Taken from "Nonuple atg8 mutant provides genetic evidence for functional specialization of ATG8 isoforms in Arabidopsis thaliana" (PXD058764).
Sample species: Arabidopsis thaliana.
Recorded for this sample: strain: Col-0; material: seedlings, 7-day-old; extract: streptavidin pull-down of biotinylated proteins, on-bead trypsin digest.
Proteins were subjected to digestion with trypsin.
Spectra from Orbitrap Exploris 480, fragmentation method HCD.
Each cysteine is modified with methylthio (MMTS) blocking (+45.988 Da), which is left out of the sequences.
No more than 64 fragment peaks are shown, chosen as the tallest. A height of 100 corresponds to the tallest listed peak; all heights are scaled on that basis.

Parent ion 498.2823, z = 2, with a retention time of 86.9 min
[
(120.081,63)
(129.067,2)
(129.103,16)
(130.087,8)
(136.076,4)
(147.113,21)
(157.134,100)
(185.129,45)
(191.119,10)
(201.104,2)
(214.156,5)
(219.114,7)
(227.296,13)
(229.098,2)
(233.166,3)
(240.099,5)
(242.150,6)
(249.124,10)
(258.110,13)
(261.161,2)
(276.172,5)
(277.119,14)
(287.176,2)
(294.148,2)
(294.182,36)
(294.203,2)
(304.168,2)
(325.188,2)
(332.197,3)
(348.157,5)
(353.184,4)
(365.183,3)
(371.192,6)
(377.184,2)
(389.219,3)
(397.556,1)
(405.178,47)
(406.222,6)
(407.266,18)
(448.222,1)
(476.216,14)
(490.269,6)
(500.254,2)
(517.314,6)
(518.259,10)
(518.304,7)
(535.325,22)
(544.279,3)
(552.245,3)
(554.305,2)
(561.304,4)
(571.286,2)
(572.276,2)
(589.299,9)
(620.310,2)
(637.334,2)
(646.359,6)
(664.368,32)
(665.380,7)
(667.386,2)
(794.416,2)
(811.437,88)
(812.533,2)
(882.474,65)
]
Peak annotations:
- y(1) +K, 147.113
- y(2) +F, 294.182
- y(3) +I, 407.266
- y(4) +Q, 535.325
- y(5) +E, 664.368
- y(6) +F, 811.437
- y(6)²⁺, 406.222
- y(7) +A, 882.474
- b(2) +LA, 185.129
- b(3) +F, 332.197
- b(5) +EQ, 589.299
- y(1)-H2O, 129.103
- y(1)-NH3, 130.087
- y(2)-H2O, 276.172
- y(4)-H2O, 517.314
- y(4)-NH3, 518.304
- y(5)-H2O, 646.359
- y(6)-NH3, 794.416
- b(5)-H2O, 571.286
- b(5)-NH3, 572.276
- a(2), 157.134
- a(5), 561.304
- int. AF-CO, 191.119
- int. QI-CO, 214.156
- int. AF, 219.114
- int. IF-CO, 233.166
- int. EQ-H2O, 240.099
- int. QI, 242.150
- int. FE-CO, 249.124
- int. EQ, 258.110
- int. IF, 261.161
- int. FE, 277.119
- int. AFE, 348.157
- int. EQI-H2O, 353.184
- int. EQI, 371.192
- int. QIF, 389.219
- int. FEQ, 405.178
- int. AFEQ, 476.216
- int. FEQI, 518.259
- imm(F), 120.081
Plausible peptides:
1. LAFEQIFK [near certain, 99%]
Monoisotopic mass: 994.5488 Da | Precursor error: +1.3 ppm | Cleavages seen: 7 of 7 | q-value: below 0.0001 | Order not shown by the fragments: none